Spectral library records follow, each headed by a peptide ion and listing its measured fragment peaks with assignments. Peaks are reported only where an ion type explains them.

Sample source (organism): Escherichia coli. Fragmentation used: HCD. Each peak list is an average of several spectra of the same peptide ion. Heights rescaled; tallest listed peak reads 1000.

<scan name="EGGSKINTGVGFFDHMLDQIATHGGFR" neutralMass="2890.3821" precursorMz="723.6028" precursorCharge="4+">
<mz>287.1484 304.1617 337.6724 373.1902 436.2307 554.2936 572.3066 573.2897 607.8179 650.3036 673.3351 674.3366 719.1002 719.3513 719.6010 741.8658 745.3743 799.3819 858.4623 872.9153 873.4060 944.4347 953.4444 974.9609 986.5183 1000.5093 1008.4606 1017.4730 1101.5442 1214.6305</mz>
<height>410 200 217 185 753 209 180 678 163 168 163 940 360 591 483 325 1000 222 245 174 190 194 350 409 193 203 176 344 227 215</height>
<label>"y5++" "int VGF" "y6++" "y7++" "y4" "b6-H2O" "b6" "y5" "y11++" "y17+++" "y12++" "y6" "precursor-H2O++++" "precursor-NH3++++" "precursor-NH3++++ 13C" "y13++" "y7" "y14++" "y8" "y15++" "y15++ 13C" "b18-H2O++" "b18++" "y17++" "y9" "b11" "b19-H2O++" "b19++" "y10" "y11"</label>
</scan>
Confidence: 99%

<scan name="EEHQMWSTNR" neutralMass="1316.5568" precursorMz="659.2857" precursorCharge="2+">
<mz>101.0710 102.0550 110.0713 112.0870 158.0924 159.0912 175.1188 249.0982 266.1245 267.1083 272.1345 378.1402 395.1665 396.1505 477.2411 506.1990 524.2079 530.2430 663.3201 794.3612 905.3950 922.4195 1059.4681</mz>
<height>88 107 1000 77 75 85 265 105 143 58 56 202 94 142 161 117 58 133 241 321 76 262 54</height>
<label>"imm(Q)" "a1" "imm(H)" "imm(R-NH3)" "y1-NH3" "imm(W)" "y1" "int EH-H2O" "int HQ" "int EH" "y2-NH3" "b3-H2O" "int EHQ" "b3" "y4" "b4-H2O" "b4" "y8++" "y5" "y6" "y7-NH3" "y7" "y8"</label>
</scan>
Confidence: 99%